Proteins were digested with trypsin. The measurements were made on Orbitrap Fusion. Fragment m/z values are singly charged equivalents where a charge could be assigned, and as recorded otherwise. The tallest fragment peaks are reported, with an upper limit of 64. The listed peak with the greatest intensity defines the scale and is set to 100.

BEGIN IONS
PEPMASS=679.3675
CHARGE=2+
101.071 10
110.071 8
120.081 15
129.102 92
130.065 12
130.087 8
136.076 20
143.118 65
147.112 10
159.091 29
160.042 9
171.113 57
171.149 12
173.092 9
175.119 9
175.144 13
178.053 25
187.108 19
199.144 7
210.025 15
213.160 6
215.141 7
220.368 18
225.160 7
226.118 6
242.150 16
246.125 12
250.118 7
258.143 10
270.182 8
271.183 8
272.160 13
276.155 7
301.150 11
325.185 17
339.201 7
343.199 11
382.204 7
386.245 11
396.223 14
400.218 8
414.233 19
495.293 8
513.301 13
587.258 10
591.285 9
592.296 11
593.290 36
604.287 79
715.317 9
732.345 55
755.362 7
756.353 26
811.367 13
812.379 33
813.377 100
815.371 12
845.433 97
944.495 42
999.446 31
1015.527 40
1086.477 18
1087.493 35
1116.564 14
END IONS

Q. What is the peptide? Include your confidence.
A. AGITAVIQPGGSMR, probability 99%

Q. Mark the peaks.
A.
ion	m/z
a2	101.071
y1	175.119
b3	242.150
int(GIT)	272.160
b4-H2O	325.185
int(IQP)	339.201
b4	343.199
b5-H2O	396.223
b5	414.233
b6-H2O	495.293
b6	513.301
y6-NH3	587.258
y6	604.287
y7-NH3	715.317
y7	732.345
y8	845.433
y9	944.495
y10	1015.527
y11	1116.564

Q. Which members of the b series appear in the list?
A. b3, b4, b5 and b6.

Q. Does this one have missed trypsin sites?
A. None.

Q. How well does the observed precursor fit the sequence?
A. Calc. m/z 679.3665, error +1.5 ppm.